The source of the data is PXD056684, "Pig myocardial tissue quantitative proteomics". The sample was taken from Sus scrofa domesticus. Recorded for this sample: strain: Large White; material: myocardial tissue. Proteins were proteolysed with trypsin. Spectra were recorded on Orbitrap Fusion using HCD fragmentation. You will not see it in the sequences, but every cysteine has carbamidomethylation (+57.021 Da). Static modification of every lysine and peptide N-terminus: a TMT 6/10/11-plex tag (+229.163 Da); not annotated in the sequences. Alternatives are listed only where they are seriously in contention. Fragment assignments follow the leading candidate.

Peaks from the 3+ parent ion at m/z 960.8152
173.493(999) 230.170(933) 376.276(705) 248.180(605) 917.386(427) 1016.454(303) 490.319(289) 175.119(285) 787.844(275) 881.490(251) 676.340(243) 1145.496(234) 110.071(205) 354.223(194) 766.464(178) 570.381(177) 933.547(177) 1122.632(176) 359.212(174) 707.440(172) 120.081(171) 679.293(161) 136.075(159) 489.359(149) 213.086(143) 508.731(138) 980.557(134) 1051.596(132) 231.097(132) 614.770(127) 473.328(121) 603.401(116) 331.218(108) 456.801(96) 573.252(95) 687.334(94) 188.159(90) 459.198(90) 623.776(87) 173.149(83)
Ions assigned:
m/z 376.276: y_1
m/z 490.319: y_2
m/z 603.401: y_3
m/z 766.464: y_4
m/z 881.490: y_5
m/z 980.557: y_6
m/z 1051.596: y_7
m/z 1122.632: y_8
m/z 359.212: b_1
m/z 687.334: b_4
m/z 917.386: b_6
m/z 1016.454: b_7
m/z 1145.496: b_8
m/z 331.218: a_1
m/z 136.075: imm. Y
m/z 230.170: whole tag
Assignment: EPACDDVETEQAALAAVDYINK, probability 99%
Explained intensity: 47% | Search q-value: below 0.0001 | Order not shown by the fragments: P2-C4, T9-L14